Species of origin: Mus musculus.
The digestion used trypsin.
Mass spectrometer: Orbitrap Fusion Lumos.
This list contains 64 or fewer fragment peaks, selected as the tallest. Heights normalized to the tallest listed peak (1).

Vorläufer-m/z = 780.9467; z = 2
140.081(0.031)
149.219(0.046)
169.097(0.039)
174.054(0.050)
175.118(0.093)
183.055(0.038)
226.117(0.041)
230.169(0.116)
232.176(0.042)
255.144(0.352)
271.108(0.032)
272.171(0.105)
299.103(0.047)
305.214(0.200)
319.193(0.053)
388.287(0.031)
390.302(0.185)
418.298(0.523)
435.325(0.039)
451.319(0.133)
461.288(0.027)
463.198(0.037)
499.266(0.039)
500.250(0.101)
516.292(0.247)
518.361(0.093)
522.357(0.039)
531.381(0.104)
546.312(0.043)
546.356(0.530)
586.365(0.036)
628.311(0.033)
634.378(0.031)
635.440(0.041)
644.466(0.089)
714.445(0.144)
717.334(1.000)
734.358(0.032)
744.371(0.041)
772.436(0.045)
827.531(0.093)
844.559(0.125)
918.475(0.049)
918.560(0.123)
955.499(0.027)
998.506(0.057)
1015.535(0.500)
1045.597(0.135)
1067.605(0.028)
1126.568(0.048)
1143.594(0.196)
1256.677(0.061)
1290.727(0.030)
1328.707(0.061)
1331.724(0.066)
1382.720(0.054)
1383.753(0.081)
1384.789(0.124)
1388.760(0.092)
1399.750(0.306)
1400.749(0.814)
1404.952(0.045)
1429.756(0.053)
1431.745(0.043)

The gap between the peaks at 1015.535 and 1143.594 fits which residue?
Spacing 128.059 -> glutamine (Q), residue mass 128.059.

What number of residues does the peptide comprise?
10 amino acid residues.

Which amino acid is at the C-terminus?
Arginine (R).

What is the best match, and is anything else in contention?
(tmtpro)-LQPALW(diox)PFPR
Estimated probability: 90%

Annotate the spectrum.
175.118 [y1]; 272.171 [y2]; 516.292 [y4]; 734.358 [y5]; 918.475 [y7]; 1015.535 [y8]; 1143.594 [y9]; 418.298 [b1]; 546.356 [b2]; 714.445 [b4]; 827.531 [b5]; 1045.597 [b6]; 255.144 [y2-NH3]; 499.266 [y4-NH3]; 717.334 [y5-NH3]; 998.506 [y8-NH3]; 1126.568 [y9-NH3]; 390.302 [a1]; 518.361 [a2]; 772.436 [p-NH3²⁺]; 169.097 [int. PA]; 226.117 [int. QP]; 463.198 [int. W(diox)PF]; 500.250 [int. PALW(diox)]; 744.371 [int. PALW(diox)PF]; 305.214 [whole tag]

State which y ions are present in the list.
y1, y2, y4, y5, y7, y8 and y9.